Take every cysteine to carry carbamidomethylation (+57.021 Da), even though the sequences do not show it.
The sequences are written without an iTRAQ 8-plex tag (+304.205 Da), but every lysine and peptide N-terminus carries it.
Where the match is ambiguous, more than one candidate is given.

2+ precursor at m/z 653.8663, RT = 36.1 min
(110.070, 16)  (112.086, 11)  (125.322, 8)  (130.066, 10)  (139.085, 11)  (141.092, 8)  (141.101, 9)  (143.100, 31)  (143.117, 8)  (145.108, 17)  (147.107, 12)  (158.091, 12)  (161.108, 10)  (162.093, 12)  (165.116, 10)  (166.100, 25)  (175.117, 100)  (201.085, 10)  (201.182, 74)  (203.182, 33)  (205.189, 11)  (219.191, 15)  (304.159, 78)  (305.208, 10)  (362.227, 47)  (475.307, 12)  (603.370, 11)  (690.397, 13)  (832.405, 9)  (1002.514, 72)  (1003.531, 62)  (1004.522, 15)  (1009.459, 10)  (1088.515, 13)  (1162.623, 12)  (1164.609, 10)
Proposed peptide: GLQSIAEER
ID confidence: secure
PTMs: only the fixed ones; Explained intensity: 37%; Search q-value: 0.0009; From protein: Large ribosomal subunit protein eL15 (RpL15, O17445); Position in protein: 97-105; Protein's organism: Drosophila melanogaster; Stretches of unproven order: I5-E7
Fragment matches: y1 at 175.12, y2 at 304.16, y7 at 832.41, b1 at 362.23, b2 at 475.31, b3 at 603.37, b4 at 690.40, y1-NH3 at 158.09, immonium R-NH3 at 112.09, whole tag at 305.21

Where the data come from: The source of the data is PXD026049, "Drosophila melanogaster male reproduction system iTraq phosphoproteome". The specimen is from Drosophila melanogaster. Sample details: material: male reproductive system (testis, accessory gland, ejaculatory duct, ejaculatory bulb); extract: TiO2 phosphopeptide enrichment; mixed conditions: Wolbachia wMel-infected and uninfected males, 3 replicates each. Cleavage enzyme: trypsin. The instrument was Q Exactive HF, and the fragmentation method was HCD.